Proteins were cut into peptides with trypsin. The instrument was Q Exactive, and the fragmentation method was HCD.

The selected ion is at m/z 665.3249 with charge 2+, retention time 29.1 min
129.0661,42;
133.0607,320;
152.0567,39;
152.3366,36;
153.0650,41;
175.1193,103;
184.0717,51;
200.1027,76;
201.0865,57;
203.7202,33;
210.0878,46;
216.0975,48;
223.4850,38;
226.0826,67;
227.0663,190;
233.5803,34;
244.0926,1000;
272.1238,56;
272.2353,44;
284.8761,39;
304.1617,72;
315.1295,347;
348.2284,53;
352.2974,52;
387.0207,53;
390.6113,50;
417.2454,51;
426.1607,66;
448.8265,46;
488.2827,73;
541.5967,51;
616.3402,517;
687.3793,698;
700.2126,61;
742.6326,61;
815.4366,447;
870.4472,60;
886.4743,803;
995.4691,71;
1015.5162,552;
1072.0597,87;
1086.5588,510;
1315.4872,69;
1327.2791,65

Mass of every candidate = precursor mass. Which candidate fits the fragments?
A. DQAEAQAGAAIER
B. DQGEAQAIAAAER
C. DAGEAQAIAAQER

(A)
Matched b and y ions per candidate: 12 for A, 4 for B and 6 for C.

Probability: 99%
Matched peaks: 175.1193 y1 +R | 304.1617 y2 +E | 417.2454 y3 +I | 488.2827 y4 +A | 616.3402 y6 +GA | 687.3793 y7 +A | 815.4366 y8 +Q | 886.4743 y9 +A | 1015.5162 y10 +E | 1086.5588 y11 +A | 244.0926 b2 +DQ | 315.1295 b3 +A | 226.0826 b2-H2O | 227.0663 b2-NH3 | 426.1607 b4-H2O | 216.0975 a2 | 129.0661 int(AG) | 200.1027 int(QA) | 201.0865 int(AE) | 272.1238 int(AEA)